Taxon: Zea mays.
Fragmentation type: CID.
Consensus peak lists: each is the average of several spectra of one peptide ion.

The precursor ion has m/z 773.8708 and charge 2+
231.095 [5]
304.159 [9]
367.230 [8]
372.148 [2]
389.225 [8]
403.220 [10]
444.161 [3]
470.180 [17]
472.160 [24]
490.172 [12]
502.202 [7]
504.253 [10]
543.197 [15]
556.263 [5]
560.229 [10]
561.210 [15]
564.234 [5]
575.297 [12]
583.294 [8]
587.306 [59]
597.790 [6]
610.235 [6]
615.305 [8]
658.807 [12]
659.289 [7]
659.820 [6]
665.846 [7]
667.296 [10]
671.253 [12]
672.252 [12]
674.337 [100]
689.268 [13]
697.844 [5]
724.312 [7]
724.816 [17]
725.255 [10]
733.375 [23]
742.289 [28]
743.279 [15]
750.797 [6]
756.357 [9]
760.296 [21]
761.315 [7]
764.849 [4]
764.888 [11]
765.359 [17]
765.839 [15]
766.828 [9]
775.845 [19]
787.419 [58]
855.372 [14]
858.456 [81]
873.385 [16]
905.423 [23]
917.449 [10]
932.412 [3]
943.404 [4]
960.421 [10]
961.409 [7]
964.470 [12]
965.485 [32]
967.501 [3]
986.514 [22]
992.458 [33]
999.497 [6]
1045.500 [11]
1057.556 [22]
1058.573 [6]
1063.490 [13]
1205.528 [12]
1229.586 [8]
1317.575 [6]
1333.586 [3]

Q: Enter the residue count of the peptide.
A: 15 residues in total.

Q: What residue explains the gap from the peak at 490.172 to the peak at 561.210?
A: Between the peaks lies a gap of 71.038, matching alanine (A), for which the residue mass is 71.037.

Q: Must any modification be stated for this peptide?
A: No, nothing to report.

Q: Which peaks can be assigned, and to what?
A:
304.16 y(2) +ER
403.22 y(3) +V
587.31 y(5) +PS
674.34 y(6) +S
787.42 y(7) +L
858.46 y(8) +A
986.51 y(9) +Q
1057.56 y(10) +A
1229.59 y(12) +GD
615.31 y(12)^2
658.81 y(13)^2 +S
231.10 b(2) +ET
490.17 b(5) +SGD
561.21 b(6) +A
689.27 b(7) +Q
760.30 b(8) +A
873.39 b(9) +L
960.42 b(10) +S
472.16 b(5)-H2O
543.20 b(6)-H2O
671.25 b(7)-H2O
672.25 b(7)-NH3
742.29 b(8)-H2O
743.28 b(8)-NH3
855.37 b(9)-H2O
943.40 b(10)-NH3
932.41 a(10)
764.85 parent-H2O^2
765.36 parent-NH3^2
372.15 internal-GDAQ
961.41 b(10) isotope
1058.57 y(10) isotope

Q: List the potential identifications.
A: ETSGDAQALSPSVER (99%)

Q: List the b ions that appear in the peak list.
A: b2, b5, b6, b7, b8, b9 and b10.

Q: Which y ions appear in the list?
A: y2, y3, y5, y6, y7, y8, y9, y10, y12 and y13.

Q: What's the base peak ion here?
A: Peak at m/z 674.337, assigned y(6): the last 6 residues (SPSVER), charge 1+.

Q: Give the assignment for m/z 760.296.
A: The peak at m/z 760.296 is b(8): the first 8 residues (ETSGDAQA), charge 1+.